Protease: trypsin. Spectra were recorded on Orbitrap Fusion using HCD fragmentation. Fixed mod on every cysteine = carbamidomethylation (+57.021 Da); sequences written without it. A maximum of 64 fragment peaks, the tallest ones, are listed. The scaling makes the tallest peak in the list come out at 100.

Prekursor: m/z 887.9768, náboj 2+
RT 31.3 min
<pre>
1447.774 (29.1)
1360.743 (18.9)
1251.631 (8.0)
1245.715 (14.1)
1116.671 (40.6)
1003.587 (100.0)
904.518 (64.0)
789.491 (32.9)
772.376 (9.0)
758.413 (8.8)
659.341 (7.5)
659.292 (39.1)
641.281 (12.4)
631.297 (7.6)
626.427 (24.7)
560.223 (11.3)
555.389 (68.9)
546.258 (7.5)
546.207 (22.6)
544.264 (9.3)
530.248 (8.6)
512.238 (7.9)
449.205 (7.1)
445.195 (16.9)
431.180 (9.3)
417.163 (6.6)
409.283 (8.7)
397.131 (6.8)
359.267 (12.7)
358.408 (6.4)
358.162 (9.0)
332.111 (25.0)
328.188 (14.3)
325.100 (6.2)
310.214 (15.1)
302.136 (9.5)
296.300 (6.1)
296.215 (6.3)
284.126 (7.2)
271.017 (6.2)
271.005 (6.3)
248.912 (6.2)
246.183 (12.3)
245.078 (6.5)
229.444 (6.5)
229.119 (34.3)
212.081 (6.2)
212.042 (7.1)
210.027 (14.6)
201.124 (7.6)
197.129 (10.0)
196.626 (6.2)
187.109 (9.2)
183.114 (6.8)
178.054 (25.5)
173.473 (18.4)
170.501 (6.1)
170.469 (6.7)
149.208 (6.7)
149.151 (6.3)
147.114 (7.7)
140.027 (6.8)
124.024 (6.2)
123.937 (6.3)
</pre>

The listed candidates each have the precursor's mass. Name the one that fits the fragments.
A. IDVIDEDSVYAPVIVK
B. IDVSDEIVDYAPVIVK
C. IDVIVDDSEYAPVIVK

B
Matching b and y ions: 9 for A, 17 for B and 9 for C.

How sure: almost certain, 99%
Assigned peaks: 147.114 y1, 187.109 int. VS, 197.129 int. PV, 201.124 a2, 229.119 b2, 245.078 int. DE, 246.183 y2, 284.126 int. DVS-H2O, 302.136 int. DVS, 310.214 int. PVI, 328.188 b3, 332.111 int. SDE, 358.162 int. DEI, 359.267 y3, 409.283 int. PVIV, 417.163 int. DVSD, 431.180 int. VSDE, 445.195 int. SDEI, 449.205 int. VDYA, 512.238 b5-H2O, 530.248 b5, 555.389 y5, 626.427 y6, 631.297 a6, 641.281 b6-H2O, 659.292 b6, 772.376 b7, 789.491 y7, 904.518 y8, 1003.587 y9, 1116.671 y10, 1245.715 y11, 1360.743 y12, 1447.774 y13